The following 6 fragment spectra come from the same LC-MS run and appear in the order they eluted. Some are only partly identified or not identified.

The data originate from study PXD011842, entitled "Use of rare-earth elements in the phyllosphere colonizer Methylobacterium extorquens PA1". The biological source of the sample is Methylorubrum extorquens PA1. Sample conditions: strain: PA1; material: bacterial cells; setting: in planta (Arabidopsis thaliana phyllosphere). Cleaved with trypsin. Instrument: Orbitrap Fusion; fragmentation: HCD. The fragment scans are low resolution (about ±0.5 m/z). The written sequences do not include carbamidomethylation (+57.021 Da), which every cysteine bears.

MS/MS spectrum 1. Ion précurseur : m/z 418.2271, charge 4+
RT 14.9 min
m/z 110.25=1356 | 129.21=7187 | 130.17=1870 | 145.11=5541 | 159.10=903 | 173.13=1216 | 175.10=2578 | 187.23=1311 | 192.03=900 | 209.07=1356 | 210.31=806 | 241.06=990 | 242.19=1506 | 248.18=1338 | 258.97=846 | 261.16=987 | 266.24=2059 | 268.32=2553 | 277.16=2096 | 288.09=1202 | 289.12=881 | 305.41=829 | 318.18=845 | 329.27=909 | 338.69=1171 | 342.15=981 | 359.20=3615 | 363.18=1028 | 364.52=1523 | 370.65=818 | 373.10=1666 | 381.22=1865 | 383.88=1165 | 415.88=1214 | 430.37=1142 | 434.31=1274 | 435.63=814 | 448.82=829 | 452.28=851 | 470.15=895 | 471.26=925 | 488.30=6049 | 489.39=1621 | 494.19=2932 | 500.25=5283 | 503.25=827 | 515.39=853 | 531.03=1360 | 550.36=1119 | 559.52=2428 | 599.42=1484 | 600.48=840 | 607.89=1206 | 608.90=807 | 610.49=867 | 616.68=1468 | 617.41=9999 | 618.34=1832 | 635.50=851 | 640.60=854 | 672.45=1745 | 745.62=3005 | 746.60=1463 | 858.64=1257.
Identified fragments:
imm. H: 110.25
a2+: 145.11
b2+: 173.13
y1+: 175.10
b5++: 277.16
y2+: 288.09
y3+: 359.20
y4-NH3+ or y8-H2O++: 471.26
y4+: 488.30
y4+ M+1: 489.39
y13+++: 500.25
y9++: 531.03
y10++: 559.52
y5+: 617.41
y5+ M+1: 618.34
y6+: 745.62
y6+ M+1: 746.60
y7+: 858.64
Shortlist:
#1 TAHKN[+0.9840]GTTLKEEALR 0.95

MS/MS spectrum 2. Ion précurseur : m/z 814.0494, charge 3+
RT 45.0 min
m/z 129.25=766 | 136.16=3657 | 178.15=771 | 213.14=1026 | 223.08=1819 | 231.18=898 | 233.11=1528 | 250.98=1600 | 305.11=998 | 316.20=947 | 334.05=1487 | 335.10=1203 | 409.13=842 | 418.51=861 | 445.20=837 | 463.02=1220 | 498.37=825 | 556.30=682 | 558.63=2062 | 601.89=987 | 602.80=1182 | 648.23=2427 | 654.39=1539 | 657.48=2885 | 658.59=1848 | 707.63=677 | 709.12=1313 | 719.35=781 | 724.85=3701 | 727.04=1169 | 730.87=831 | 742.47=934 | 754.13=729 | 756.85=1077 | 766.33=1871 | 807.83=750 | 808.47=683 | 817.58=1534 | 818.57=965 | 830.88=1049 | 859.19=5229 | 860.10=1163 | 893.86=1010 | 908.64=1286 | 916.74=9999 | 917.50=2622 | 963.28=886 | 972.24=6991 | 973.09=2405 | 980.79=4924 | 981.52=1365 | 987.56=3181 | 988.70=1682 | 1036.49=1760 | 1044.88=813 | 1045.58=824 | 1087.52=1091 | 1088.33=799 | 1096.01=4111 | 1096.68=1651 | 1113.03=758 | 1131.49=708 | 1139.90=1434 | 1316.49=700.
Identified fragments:
y1-H2O+: 129.25
imm. Y: 136.16
a2+: 223.08
y2-NH3+: 231.18
b2-H2O+: 233.11
b2+: 250.98
y3+: 305.11
y4+: 418.51
y11++: 558.63
y12++: 601.89
b12-H2O++ or y19+++: 654.39
y7+: 657.48
y21+++: 730.87
y15++: 766.33
p-H2O+++: 808.47
y8+: 817.58
y8+ M+1: 818.57
y16++: 830.88
y17++: 859.19
y18++: 916.74
y19++: 980.79
y10+: 987.56
y10+ M+1: 988.70
y20++: 1044.88
y21++: 1096.01
Shortlist:
#1 YSTEQN[+0.9840]GEDVNSKGICPAALGTK 0.55
#2 YSTEQNGEDVN[+0.9840]SKGICPAALGTK 0.20
The doubt is over which residue is modified.

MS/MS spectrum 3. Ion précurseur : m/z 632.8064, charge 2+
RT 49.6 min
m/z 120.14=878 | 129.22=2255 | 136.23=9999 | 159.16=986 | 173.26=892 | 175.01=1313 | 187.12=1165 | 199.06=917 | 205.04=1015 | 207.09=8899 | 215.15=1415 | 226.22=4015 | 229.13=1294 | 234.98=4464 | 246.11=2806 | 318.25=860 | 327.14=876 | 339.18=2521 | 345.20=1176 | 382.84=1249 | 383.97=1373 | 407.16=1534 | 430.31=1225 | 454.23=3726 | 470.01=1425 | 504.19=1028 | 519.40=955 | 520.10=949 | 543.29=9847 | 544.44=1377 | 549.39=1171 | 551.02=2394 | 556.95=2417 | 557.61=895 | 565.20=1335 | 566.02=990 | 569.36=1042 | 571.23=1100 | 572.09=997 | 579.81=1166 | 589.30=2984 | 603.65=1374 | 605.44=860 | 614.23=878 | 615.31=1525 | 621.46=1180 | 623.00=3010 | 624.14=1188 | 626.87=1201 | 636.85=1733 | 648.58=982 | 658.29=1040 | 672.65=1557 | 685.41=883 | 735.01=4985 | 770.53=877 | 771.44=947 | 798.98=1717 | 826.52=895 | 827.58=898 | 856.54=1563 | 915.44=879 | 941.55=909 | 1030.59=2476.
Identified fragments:
y2-H2O+: 187.12
y2+: 205.04
a2+: 207.09
b2+: 234.98
y3+: 318.25
b4+: 407.16
y5+: 543.29
y5+ M+1: 544.44
b6-H2O+: 589.30
y6+: 658.29
y7+: 771.44
y9+: 915.44
y10+: 1030.59
Shortlist:
#1 YAN[+0.9840]GSLDPKIDA 0.99

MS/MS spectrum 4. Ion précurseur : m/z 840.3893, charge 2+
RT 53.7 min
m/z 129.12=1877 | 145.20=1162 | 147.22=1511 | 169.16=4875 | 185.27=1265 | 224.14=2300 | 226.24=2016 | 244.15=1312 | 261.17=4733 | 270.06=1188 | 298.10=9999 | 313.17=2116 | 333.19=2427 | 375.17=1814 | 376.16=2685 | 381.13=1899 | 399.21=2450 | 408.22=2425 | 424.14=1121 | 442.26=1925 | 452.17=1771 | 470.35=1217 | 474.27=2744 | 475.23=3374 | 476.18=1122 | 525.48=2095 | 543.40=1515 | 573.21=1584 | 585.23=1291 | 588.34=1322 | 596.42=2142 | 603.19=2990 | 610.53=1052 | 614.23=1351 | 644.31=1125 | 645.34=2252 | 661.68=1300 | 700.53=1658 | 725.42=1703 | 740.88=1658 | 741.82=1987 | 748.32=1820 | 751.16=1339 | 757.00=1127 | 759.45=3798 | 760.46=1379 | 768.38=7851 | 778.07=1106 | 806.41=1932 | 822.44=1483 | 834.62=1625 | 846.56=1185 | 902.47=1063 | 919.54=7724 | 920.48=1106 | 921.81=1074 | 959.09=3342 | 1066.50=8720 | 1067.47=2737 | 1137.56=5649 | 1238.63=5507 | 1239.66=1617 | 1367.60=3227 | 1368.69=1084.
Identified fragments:
y1-H2O+: 129.12
b2+: 145.20
y1+: 147.22
b3-H2O+: 224.14
y2-NH3+: 244.15
y2+: 261.17
b4+: 313.17
y3+: 376.16
b5-H2O+: 424.14
b5+: 442.26
y4+: 475.23
y4+ M+1: 476.18
b6+: 543.40
y5+: 588.34
b7+: 614.23
y6+: 645.34
y7+: 759.45
y7+ M+1: 760.46
y14++: 768.38
y8+: 919.54
y8+ M+1: 920.48
y9+: 1066.50
y9+ M+1: 1067.47
y10+: 1137.56
y11+: 1238.63
y11+ M+1: 1239.66
y12+: 1367.60
y12+ M+1: 1368.69
Shortlist:
#1 GSPAETAFCNGLVN[+0.9840]NK 0.90
#2 GSPAETAFCN[+0.9840]GLVNNK 0.05
The doubt is over which residue is modified.

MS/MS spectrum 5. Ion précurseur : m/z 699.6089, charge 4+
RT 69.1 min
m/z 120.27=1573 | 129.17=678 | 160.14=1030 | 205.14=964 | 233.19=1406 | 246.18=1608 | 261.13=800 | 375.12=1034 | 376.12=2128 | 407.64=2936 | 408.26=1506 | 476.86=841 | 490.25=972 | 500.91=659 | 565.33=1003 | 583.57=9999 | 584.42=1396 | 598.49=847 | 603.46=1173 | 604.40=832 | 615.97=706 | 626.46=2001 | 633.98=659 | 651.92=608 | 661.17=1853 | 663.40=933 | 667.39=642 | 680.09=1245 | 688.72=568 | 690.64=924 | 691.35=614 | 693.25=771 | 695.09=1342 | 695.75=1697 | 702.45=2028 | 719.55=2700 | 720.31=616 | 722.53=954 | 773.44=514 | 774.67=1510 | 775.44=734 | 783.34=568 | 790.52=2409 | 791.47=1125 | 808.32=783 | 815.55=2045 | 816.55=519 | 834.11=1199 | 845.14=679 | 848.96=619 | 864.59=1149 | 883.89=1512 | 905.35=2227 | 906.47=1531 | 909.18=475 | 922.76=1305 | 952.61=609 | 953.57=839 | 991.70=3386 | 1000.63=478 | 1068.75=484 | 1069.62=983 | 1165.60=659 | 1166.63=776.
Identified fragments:
b2+: 205.14
y2+: 246.18
y3+: 375.12
y8++: 476.86
y4+: 490.25
b9++: 500.91
b10++: 565.33
y5+: 603.46
b11++: 615.97
y11++: 626.46
b17+++: 661.17
b12++: 680.09
y6+: 702.45
y12++: 719.55
y13-H2O++: 774.67
y13++: 783.34
y7+: 815.55
y7+ M+1: 816.55
y14++: 834.11
b15-H2O++: 848.96
y22+++: 864.59
y23+++: 883.89
b16++: 922.76
y8+: 952.61
y17++: 991.70
b9+: 1000.63
Shortlist:
#1 FGKRPLN[+0.9840]GEETQWGLEHLVLDEAR 0.95

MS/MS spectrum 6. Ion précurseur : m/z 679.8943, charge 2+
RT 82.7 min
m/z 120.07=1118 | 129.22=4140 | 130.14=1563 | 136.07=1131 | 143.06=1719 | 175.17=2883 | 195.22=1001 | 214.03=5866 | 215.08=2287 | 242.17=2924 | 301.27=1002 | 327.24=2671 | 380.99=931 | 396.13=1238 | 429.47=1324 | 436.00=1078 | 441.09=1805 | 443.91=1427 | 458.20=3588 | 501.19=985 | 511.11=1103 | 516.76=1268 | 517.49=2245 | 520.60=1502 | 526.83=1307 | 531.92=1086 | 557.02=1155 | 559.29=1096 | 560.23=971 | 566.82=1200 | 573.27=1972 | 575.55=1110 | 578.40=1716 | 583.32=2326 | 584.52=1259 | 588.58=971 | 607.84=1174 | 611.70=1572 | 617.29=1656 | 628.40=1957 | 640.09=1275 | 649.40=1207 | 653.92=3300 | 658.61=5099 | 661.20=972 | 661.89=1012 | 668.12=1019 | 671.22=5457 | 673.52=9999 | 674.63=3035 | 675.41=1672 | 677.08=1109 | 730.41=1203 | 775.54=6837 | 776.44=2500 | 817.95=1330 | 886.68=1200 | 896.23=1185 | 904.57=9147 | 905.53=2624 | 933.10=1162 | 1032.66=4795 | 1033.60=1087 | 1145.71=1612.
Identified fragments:
imm. F: 120.07
y1+: 175.17
b2+: 214.03
b3+: 327.24
y4+: 458.20
y6+: 628.40
p-H2O++: 671.22
y7+: 775.54
y7+ M+1: 776.44
y8+: 904.57
y8+ M+1: 905.53
y9+: 1032.66
y9+ M+1: 1033.60
y10+: 1145.71
Shortlist:
#1 [+43.0058]-AVLKEFGLPVSR 0.80